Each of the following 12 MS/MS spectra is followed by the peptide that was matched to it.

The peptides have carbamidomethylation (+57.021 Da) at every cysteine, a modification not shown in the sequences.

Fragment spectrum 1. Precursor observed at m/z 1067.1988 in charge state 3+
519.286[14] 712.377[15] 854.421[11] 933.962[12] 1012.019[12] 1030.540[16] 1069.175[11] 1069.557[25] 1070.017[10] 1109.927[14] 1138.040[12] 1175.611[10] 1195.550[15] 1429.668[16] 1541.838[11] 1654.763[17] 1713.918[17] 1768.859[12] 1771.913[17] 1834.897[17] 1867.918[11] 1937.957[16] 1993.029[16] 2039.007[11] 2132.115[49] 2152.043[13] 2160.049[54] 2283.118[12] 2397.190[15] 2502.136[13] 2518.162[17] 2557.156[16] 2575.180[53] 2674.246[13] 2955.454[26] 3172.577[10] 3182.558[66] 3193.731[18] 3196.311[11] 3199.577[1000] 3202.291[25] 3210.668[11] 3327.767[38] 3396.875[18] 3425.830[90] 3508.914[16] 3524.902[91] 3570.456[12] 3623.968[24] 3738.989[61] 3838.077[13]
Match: KDWGWKHDFDLPELVATMLNFHGVSTR, probability 90%
Modifications: none | Molecular formula: C147H215N39O40S | Mass error: +1.1 ppm | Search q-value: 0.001 | Taxon: Mus musculus | Observed mass: 3198.575 Da
Peak labels: 519.286 [y(5)+], 933.962 [b(15)++], 1030.540 [y(9)+], 1654.763 [b(13)+], 1771.913 [y(16)+], 1937.957 [b(16)+], 2039.007 [b(17)+], 2152.043 [b(18)-H2O+], 2283.118 [b(19)+], 2397.190 [b(20)+], 3199.577 [parent+]

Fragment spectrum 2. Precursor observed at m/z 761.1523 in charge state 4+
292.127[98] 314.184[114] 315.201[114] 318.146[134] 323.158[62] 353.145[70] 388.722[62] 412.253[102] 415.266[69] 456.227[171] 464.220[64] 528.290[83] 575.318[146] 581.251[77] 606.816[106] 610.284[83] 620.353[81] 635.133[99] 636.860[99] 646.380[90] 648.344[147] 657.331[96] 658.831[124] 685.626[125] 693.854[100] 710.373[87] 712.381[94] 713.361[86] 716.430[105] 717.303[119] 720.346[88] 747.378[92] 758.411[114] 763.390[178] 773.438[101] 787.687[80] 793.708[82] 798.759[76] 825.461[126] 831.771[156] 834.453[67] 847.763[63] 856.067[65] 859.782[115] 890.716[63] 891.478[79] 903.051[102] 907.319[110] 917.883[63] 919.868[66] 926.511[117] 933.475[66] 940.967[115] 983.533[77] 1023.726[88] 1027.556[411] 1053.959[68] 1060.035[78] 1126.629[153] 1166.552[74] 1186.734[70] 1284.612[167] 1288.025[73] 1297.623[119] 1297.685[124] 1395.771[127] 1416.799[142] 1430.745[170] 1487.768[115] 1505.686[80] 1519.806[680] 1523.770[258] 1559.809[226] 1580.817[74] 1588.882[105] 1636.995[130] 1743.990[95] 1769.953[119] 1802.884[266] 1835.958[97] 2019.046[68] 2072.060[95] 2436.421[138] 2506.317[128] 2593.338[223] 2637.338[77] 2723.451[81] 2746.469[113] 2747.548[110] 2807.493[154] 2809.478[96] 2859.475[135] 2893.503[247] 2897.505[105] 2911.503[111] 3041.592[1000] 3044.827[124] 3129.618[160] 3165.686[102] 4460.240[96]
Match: FSTLAELVHHHSTVADGLVTTLHYPAPK, probability 99%
Modifications: none | Molecular formula: C139H213N37O40 | Mass error: +1.0 ppm | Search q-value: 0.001 | Taxon: Mus musculus | Observed mass: 3040.580 Da
Peak labels: 315.201 [y(3)+], 318.146 [b(3)-H2O+], 412.253 [y(4)+], 575.318 [y(5)+], 620.353 [y(11)++], 712.381 [y(6)+], 825.461 [y(7)+], 926.511 [y(8)+], 933.475 [b(26)+++], 1027.556 [y(9)+], 1126.629 [y(10)+], 1559.809 [b(14)+], 1769.953 [y(17)+], 1802.884 [b(17)+], 2593.338 [y(24)+], 2807.493 [y(26)+], 3041.592 [parent+]

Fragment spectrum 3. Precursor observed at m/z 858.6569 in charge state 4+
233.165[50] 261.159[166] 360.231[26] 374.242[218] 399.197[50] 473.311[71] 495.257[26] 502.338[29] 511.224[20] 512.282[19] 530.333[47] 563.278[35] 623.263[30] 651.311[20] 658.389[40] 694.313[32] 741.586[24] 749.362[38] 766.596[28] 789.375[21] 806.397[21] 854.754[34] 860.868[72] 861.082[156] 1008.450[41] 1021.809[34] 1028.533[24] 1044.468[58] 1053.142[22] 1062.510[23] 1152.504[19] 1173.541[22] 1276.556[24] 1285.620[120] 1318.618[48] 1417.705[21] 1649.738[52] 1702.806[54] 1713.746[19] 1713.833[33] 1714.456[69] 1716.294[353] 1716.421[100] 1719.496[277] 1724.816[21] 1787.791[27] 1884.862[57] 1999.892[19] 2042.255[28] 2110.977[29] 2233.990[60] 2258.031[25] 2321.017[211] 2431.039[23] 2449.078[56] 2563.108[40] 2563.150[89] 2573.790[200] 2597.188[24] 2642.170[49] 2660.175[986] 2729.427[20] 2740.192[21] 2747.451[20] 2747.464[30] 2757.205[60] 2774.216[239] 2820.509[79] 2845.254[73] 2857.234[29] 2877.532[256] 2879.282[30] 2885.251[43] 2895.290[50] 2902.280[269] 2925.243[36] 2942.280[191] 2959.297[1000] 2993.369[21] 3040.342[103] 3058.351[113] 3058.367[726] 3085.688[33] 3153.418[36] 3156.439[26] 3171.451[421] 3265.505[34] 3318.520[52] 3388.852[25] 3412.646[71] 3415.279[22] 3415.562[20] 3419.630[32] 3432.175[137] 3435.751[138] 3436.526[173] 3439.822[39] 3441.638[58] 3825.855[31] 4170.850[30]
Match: IFIVGGANPNQSFSDVHTM(+15.99)DLGTHQWDTATR, probability 99%
Modifications: oxidation on M19 | Molecular formula: C149H223N43O49S | Mass error: -0.5 ppm | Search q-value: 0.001 | Taxon: Mus musculus | Observed mass: 3430.598 Da
Peak labels: 233.165 [a(2)+], 261.159 [b(2)+], 374.242 [b(3)+], 473.311 [b(4)+], 502.338 [a(5)+], 530.333 [b(5)+], 563.278 [y(5)+], 658.389 [b(7)+], 749.362 [y(6)+], 1152.504 [y(20)-NH3++], 1285.620 [y(11)+], 1716.294 [parent++], 1884.862 [y(16)+], 1999.892 [y(17)+], 2233.990 [y(19)+], 2321.017 [y(20)+], 2449.078 [y(21)+], 2563.108 [y(22)+], 2642.170 [y(23)-H2O+], 2660.175 [y(23)+], 2757.205 [y(24)-NH3+], 2774.216 [y(24)+], 2845.254 [y(25)+], 2885.251 [y(26)-NH3+], 2895.290 [y(27)-CH4SO+], 2902.280 [y(26)+], 2942.280 [y(27)-NH3+], 2959.297 [y(27)+], 3040.342 [y(28)-H2O+], 3058.367 [y(28)+], 3153.418 [y(29)-H2O+], 3156.439 [b(29)+], 3171.451 [y(29)+], 3318.520 [y(30)+]

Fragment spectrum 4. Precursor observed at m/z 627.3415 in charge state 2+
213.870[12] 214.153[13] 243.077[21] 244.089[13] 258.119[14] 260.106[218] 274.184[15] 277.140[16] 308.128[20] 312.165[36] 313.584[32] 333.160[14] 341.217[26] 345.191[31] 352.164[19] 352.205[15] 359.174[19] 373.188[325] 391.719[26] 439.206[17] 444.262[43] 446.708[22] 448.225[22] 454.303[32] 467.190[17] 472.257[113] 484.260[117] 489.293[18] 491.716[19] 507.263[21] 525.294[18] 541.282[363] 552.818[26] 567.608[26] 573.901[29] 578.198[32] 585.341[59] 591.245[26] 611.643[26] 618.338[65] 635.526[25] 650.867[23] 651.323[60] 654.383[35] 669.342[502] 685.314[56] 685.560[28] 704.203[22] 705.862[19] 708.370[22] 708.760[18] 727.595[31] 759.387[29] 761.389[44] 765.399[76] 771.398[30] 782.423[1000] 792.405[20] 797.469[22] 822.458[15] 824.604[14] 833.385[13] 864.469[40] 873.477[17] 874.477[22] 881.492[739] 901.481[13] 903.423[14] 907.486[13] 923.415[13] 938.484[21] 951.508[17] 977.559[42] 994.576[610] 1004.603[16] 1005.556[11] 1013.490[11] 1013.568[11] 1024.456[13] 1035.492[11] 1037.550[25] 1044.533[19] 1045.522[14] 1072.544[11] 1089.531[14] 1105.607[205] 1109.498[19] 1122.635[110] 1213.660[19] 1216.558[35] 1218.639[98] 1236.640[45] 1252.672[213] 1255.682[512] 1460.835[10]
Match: MQIVLQGHATR, probability 99%
Modifications: none | Molecular formula: C53H92N18O15S | Mass error: -2.1 ppm | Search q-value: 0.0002 | Observed mass: 1252.668 Da
Peak labels: 243.077 [b(2)-NH3+], 260.106 [b(2)+], 341.217 [internal QIV], 345.191 [a(3)+], 373.188 [b(3)+], 391.719 [y(7)++], 444.262 [a(4)+], 454.303 [internal QIVL], 472.257 [b(4)+], 484.260 [y(4)+], 541.282 [y(5)+], 552.818 [y(10)-H2O++], 585.341 [b(5)+], 618.338 [parent-H2O++], 651.323 [y(6)-H2O+], 669.342 [y(6)+], 765.399 [y(7)-NH3+], 782.423 [y(7)+], 864.469 [y(8)-NH3+], 881.492 [y(8)+], 907.486 [b(8)+], 994.576 [y(9)+], 1105.607 [y(10)-NH3+], 1122.635 [y(10)+]

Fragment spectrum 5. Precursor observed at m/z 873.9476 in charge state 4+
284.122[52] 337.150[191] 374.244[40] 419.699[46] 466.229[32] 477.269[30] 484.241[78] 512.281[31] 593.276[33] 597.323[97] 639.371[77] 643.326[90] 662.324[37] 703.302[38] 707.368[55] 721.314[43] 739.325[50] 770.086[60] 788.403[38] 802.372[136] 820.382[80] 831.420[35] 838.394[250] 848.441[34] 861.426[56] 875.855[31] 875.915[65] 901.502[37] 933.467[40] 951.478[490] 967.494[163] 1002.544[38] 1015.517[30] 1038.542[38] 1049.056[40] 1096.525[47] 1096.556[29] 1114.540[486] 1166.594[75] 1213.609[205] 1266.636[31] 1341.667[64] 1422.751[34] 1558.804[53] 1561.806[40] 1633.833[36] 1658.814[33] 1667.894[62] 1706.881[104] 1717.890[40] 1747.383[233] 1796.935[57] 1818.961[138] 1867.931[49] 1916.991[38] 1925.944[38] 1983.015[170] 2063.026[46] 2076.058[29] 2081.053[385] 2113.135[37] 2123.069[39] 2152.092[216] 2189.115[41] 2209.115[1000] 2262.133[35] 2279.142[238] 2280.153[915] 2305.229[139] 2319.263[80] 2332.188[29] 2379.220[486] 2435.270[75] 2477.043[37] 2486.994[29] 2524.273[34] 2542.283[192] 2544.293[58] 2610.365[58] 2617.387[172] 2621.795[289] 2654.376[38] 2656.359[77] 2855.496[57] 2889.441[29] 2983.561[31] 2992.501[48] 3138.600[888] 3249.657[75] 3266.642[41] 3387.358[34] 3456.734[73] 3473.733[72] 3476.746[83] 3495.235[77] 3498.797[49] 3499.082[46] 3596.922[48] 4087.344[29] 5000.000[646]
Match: EPQPGETVIYVAGAFDLFHIGHVDFLQEVHK, probability 99%
Modifications: none | Molecular formula: C163H238N40O46 | Mass error: +2.8 ppm | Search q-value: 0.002 | Observed mass: 3491.761 Da
Peak labels: 284.122 [internal PGE], 337.150 [b(3)-H2O+], 477.269 [internal TVIY], 484.241 [internal PGETV], 512.281 [y(4)+], 597.323 [internal PGETVI], 721.314 [b(7)-H2O+], 739.325 [b(7)+], 820.382 [b(8)-H2O+], 838.394 [b(8)+], 933.467 [b(9)-H2O+], 951.478 [b(9)+], 967.494 [y(16)++], 1015.517 [y(8)+], 1096.525 [b(10)-H2O+], 1096.556 [y(19)-NH3++], 1114.540 [b(10)+], 1213.609 [b(11)+], 1266.636 [b(12)-H2O+], 1341.667 [b(13)+], 1558.804 [y(13)+], 1633.833 [y(29)++], 1818.961 [y(15)+], 2081.053 [y(17)+], 2152.092 [y(18)+], 2209.115 [y(19)+], 2262.133 [y(20)-H2O+], 2280.153 [y(20)+], 2524.273 [y(22)-H2O+], 2542.283 [y(22)+], 2855.496 [y(25)+], 3138.600 [y(28)+], 3249.657 [y(29)-NH3+], 3266.642 [y(29)+]

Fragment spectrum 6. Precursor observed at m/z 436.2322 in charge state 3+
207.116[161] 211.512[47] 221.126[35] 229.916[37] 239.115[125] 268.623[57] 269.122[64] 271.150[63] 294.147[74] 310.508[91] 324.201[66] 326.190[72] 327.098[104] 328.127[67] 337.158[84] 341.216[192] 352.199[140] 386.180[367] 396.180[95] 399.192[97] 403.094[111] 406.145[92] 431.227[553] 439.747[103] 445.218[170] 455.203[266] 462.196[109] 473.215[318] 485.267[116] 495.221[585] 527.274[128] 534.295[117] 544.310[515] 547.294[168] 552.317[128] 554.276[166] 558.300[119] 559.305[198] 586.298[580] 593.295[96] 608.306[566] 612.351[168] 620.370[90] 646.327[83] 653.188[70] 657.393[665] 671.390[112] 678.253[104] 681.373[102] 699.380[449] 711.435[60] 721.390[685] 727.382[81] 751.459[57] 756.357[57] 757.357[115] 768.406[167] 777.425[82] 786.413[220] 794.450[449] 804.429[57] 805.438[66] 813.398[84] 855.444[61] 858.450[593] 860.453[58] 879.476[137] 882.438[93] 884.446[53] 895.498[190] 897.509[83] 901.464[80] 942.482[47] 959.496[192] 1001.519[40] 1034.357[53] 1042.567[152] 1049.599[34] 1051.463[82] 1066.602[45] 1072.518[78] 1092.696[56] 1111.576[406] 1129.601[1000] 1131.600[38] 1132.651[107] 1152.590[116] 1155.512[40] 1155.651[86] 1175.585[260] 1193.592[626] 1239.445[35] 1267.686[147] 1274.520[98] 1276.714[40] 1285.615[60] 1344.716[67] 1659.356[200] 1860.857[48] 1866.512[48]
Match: ISFTHIISNM(+15.99)K, probability 99%
Modifications: oxidation on M10 | Molecular formula: C58H95N15O17S | Mass error: -0.3 ppm | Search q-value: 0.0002 | Taxon: Mus musculus | Observed mass: 1305.675 Da
Peak labels: 294.147 [y(2)+], 352.199 [internal THI], 386.180 [internal FTH], 431.227 [b(4)-H2O+], 473.215 [internal SFTH], 495.221 [y(4)+], 544.310 [y(5)-CH4SO+], 558.300 [a(5)+], 586.298 [b(5)+], 608.306 [y(5)+], 657.393 [y(6)-CH4SO+], 671.390 [a(6)+], 681.373 [b(6)-H2O+], 699.380 [b(6)+], 721.390 [y(6)+], 794.450 [b(7)-H2O+], 858.450 [y(7)+], 895.498 [y(8)-CH4SO+], 959.496 [y(8)+], 1042.567 [y(9)-CH4SO+], 1129.601 [y(10)-CH4SO+], 1175.585 [y(10)-H2O+], 1193.592 [y(10)+]

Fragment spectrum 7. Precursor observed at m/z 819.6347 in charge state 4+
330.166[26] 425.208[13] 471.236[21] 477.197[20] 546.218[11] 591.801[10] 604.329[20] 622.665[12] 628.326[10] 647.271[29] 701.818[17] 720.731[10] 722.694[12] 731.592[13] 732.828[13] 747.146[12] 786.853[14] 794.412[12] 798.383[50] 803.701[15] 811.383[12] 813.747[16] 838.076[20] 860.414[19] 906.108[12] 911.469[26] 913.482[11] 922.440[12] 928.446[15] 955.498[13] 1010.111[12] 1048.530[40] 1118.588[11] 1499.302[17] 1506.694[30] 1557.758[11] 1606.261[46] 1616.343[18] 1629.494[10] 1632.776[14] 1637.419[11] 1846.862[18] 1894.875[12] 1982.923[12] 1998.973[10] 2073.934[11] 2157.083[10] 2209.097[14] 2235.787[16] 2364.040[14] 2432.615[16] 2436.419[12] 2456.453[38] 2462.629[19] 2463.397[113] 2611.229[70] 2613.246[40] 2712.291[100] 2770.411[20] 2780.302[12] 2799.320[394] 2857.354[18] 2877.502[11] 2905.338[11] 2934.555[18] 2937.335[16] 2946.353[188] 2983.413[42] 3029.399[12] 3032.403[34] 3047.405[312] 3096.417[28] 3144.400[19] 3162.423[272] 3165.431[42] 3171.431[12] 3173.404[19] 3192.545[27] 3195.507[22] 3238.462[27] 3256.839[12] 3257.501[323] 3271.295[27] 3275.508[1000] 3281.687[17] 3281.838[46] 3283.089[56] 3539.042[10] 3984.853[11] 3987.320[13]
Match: LDTM(+15.99)STTCVDRFINWFSHHLSNFQFR, probability 90%
Modifications: oxidation on M4 | Molecular formula: C146H211N41O42S2 | Mass error: +0.6 ppm | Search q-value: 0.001 | Taxon: Mus musculus | Observed mass: 3274.510 Da
Peak labels: 330.166 [b(3)+], 477.197 [b(4)+], 546.218 [b(5)-H2O+], 647.271 [b(6)-H2O+], 798.383 [y(6)+], 860.414 [y(13)++], 911.469 [y(7)+], 1048.530 [y(8)+], 2611.229 [y(20)+], 2712.291 [y(21)+], 2799.320 [y(22)+], 2937.335 [b(24)-NH3+], 2946.353 [y(23)+], 2983.413 [y(24)-CH4SO+], 3029.399 [y(24)-H2O+], 3047.405 [y(24)+], 3144.400 [y(25)-H2O+], 3162.423 [y(25)+], 3275.508 [parent+]

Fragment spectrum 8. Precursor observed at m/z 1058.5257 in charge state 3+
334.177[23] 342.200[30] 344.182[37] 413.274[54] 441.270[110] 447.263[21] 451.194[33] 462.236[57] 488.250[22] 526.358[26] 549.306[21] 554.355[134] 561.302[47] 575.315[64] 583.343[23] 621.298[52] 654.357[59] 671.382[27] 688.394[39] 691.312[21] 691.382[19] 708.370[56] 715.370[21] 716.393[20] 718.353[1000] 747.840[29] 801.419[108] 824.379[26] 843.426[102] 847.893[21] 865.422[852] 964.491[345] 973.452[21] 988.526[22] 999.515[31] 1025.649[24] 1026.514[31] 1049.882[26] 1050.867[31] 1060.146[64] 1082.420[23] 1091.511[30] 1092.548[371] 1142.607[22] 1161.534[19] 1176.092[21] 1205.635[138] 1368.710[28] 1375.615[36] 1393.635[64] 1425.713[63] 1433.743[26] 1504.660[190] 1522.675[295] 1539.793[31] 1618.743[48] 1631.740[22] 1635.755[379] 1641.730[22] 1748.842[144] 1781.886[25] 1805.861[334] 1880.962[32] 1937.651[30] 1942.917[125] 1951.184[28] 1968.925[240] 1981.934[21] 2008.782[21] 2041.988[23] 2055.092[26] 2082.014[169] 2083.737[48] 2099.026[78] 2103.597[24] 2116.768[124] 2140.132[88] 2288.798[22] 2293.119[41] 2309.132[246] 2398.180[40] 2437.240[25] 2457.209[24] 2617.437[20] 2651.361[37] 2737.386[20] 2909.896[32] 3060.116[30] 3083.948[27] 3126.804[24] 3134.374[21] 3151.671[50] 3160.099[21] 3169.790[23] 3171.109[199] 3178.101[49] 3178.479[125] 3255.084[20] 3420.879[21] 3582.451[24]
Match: LLDVLCEM(+15.99)TSNTELLGYLQVFPGLM(+15.99)ER, probability 99%
Modifications: oxidation on M8 and oxidation on M25 | Molecular formula: C139H225N33O45S3 | Mass error: +1.8 ppm | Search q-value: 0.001 | Taxon: Mus musculus | Observed mass: 3172.555 Da
Peak labels: 334.177 [internal LGY], 342.200 [b(3)+], 344.182 [internal TEL], 413.274 [a(4)+], 441.270 [b(4)+], 447.263 [internal LLGY], 451.194 [y(3)+], 462.236 [internal GYLQ], 526.358 [a(5)+], 554.355 [b(5)+], 621.298 [y(5)+], 654.357 [y(6)-CH4SO+], 718.353 [y(6)+], 801.419 [y(7)-CH4SO+], 843.426 [b(7)+], 865.422 [y(7)+], 964.491 [y(8)+], 1091.511 [b(9)+], 1092.548 [y(9)+], 1205.635 [y(10)+], 1375.615 [b(12)-H2O+], 1393.635 [b(12)+], 1425.713 [y(12)+], 1504.660 [b(13)-H2O+], 1522.675 [b(13)+], 1618.743 [b(14)-NH3+], 1635.755 [b(14)+], 1748.842 [b(15)+], 1805.861 [b(16)+], 1968.925 [b(17)+], 2082.014 [b(18)+], 2309.132 [b(20)+]

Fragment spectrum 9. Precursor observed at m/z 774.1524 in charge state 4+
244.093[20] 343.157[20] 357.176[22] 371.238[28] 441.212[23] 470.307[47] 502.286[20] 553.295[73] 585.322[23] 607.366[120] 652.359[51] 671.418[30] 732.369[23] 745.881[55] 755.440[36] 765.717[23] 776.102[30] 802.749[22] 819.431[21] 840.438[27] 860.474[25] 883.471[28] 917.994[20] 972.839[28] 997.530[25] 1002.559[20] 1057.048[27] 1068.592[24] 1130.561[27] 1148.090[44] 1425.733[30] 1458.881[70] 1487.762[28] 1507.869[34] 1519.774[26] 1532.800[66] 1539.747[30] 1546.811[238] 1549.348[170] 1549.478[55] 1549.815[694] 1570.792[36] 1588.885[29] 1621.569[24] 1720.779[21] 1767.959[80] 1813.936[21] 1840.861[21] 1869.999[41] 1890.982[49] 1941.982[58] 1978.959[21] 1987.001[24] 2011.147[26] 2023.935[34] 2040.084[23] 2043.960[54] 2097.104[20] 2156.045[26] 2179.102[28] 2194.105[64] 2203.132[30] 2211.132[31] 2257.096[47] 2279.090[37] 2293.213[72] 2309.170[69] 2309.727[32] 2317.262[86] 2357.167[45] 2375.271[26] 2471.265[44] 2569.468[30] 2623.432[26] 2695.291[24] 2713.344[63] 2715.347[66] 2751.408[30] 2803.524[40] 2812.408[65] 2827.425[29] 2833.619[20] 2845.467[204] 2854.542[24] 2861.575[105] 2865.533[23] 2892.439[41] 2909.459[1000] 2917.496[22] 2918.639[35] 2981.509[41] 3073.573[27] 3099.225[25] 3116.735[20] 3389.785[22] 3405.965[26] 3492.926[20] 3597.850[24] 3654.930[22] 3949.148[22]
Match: IAPVDQIVTLM(+15.99)LDHM(+15.99)TNTSNIFHVPVR, probability 90%
Modifications: oxidation on M11 and oxidation on M15 | Molecular formula: C136H221N37O41S2 | Mass error: +0.6 ppm | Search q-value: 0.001 | Taxon: Mus musculus | Observed mass: 3092.580 Da
Peak labels: 343.157 [internal VDQ], 357.176 [internal DQI], 371.238 [y(3)+], 470.307 [y(4)+], 553.295 [internal PVDQI], 585.322 [y(10)++], 607.366 [y(5)+], 745.881 [y(26)++++], 1068.592 [y(9)+], 2043.960 [y(17)+], 2194.105 [y(19)-CH4SO+], 2357.167 [y(20)+], 2713.344 [y(23)+], 2812.408 [y(24)+], 2845.467 [y(25)-CH4SO+], 2892.439 [y(25)-NH3+], 2909.459 [y(25)+]

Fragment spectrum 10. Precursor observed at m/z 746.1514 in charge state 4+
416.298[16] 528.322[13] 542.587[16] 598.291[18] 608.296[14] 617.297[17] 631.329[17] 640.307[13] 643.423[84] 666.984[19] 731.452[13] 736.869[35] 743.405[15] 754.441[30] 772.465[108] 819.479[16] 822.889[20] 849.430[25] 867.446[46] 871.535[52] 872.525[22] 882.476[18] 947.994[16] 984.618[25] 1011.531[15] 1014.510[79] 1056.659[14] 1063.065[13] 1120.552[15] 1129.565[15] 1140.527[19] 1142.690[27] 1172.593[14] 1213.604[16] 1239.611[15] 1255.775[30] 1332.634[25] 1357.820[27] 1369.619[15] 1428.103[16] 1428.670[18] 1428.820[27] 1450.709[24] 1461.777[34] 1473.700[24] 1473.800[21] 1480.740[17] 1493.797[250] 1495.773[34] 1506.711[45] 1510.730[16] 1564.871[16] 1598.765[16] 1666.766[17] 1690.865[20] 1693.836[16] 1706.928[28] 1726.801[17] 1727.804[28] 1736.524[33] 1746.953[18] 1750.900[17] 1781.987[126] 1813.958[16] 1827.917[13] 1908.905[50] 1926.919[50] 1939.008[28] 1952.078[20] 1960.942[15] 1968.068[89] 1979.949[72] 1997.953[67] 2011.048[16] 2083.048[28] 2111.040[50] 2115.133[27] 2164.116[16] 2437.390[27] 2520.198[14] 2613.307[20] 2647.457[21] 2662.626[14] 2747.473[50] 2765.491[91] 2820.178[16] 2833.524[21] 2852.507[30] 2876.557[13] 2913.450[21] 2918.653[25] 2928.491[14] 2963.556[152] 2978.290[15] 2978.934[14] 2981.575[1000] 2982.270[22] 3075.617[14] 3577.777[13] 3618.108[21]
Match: ESPFRHIFWGSGSHTLSALVENLKLR, probability 99%
Modifications: none | Molecular formula: C136H209N39O37 | Mass error: +3.1 ppm | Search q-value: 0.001 | Taxon: Mus musculus | Observed mass: 2980.576 Da
Peak labels: 416.298 [y(3)+], 528.322 [y(9)++], 542.587 [b(14)+++], 617.297 [b(5)+], 643.423 [y(5)+], 743.405 [y(20)+++], 772.465 [y(6)+], 819.479 [y(15)++], 849.430 [b(7)-H2O+], 867.446 [b(7)+], 871.535 [y(7)+], 882.476 [y(17)-H2O++], 984.618 [y(8)+], 1014.510 [b(8)+], 1142.690 [y(10)+], 1239.611 [b(10)-H2O+], 1255.775 [y(11)+], 1706.928 [y(16)-H2O+], 1726.801 [b(15)+], 1727.804 [b(15)+ M+1], 1781.987 [y(17)+], 1908.905 [b(17)-H2O+], 1926.919 [b(17)+], 1968.068 [y(18)+], 1979.949 [b(18)-H2O+], 1997.953 [b(18)+], 2083.048 [a(19)+], 2111.040 [b(19)+], 2115.133 [y(19)+], 2747.473 [y(24)-H2O+], 2765.491 [y(24)+], 2852.507 [y(25)+], 2981.575 [parent+]

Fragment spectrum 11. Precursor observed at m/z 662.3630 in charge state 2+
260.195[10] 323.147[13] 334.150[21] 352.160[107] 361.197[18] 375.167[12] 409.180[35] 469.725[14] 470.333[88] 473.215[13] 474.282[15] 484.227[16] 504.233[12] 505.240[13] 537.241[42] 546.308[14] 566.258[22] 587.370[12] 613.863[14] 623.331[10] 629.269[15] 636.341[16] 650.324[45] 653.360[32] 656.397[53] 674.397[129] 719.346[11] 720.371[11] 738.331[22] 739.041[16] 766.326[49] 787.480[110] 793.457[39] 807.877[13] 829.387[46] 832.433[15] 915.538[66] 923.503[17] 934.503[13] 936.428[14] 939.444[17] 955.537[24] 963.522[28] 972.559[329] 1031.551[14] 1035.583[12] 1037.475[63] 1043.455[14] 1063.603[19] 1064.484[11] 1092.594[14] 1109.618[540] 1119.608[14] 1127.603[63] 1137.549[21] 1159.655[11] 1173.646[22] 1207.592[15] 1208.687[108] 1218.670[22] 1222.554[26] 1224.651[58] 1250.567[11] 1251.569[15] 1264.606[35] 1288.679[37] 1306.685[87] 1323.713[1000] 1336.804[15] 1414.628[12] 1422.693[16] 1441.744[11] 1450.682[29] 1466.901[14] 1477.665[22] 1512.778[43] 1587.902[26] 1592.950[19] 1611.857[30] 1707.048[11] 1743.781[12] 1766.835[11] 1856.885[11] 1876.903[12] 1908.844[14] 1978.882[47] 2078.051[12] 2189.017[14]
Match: DVHGQLSILWR, probability 99%
Modifications: none | Molecular formula: C60H94N18O16 | Mass error: +1.5 ppm | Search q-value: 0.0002 | Taxon: Mus musculus | Observed mass: 1322.711 Da
Peak labels: 323.147 [internal HGQ], 334.150 [b(3)-H2O+], 352.160 [b(3)+], 361.197 [y(2)+], 409.180 [b(4)+], 474.282 [y(3)+], 537.241 [b(5)+], 546.308 [y(9)-H2O++], 587.370 [y(4)+], 650.324 [b(6)+], 653.360 [parent-H2O++], 674.397 [y(5)+], 719.346 [b(7)-H2O+], 787.480 [y(6)+], 832.433 [b(8)-H2O+], 915.538 [y(7)+], 955.537 [y(8)-NH3+], 963.522 [b(9)+], 972.559 [y(8)+], 1092.594 [y(9)-NH3+], 1109.618 [y(9)+], 1208.687 [y(10)+], 1323.713 [parent+]

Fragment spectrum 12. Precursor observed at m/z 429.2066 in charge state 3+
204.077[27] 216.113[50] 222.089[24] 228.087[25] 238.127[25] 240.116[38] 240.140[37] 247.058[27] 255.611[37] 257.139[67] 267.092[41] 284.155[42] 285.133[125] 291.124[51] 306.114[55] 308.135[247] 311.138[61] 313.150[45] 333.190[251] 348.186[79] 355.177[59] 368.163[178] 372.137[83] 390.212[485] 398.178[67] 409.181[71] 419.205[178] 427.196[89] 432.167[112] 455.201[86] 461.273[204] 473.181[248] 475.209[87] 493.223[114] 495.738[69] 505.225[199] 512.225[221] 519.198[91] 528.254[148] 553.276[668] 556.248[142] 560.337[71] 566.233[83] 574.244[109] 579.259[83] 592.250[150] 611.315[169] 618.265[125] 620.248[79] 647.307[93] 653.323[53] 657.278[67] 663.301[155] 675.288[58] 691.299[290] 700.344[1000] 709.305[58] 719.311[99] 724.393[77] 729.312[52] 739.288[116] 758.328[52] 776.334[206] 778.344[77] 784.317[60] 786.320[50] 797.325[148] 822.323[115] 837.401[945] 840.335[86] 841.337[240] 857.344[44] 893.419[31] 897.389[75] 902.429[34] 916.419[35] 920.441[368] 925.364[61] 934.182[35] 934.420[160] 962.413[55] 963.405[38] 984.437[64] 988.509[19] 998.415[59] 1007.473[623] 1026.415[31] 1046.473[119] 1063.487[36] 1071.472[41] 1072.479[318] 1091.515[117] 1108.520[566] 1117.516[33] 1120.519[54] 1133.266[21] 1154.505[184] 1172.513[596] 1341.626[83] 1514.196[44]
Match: LTSM(+15.99)HFYGWK, probability 99%
Modifications: oxidation on M4 | Molecular formula: C61H84N14O15S | Mass error: +1.4 ppm | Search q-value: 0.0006 | Taxon: Mus musculus | Observed mass: 1284.598 Da
Peak labels: 333.190 [y(2)+], 390.212 [y(3)+], 419.205 [y(6)++], 432.167 [internal M(+15.99)HF], 473.181 [internal TSM(+15.99)H], 519.198 [internal SM(+15.99)HF], 553.276 [y(4)+], 700.344 [y(5)+], 837.401 [y(6)+], 920.441 [y(7)-CH4SO+], 984.437 [y(7)+], 1007.473 [y(8)-CH4SO+], 1071.472 [y(8)+], 1108.520 [y(9)-CH4SO+], 1154.505 [y(9)-H2O+], 1172.513 [y(9)+]

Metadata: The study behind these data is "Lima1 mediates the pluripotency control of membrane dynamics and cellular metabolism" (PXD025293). Source organism: Mus musculus. Peptides were produced with trypsin as the protease. Data acquired on timsTOF Pro. Charge deconvolution was applied to those fragments whose charge was readable.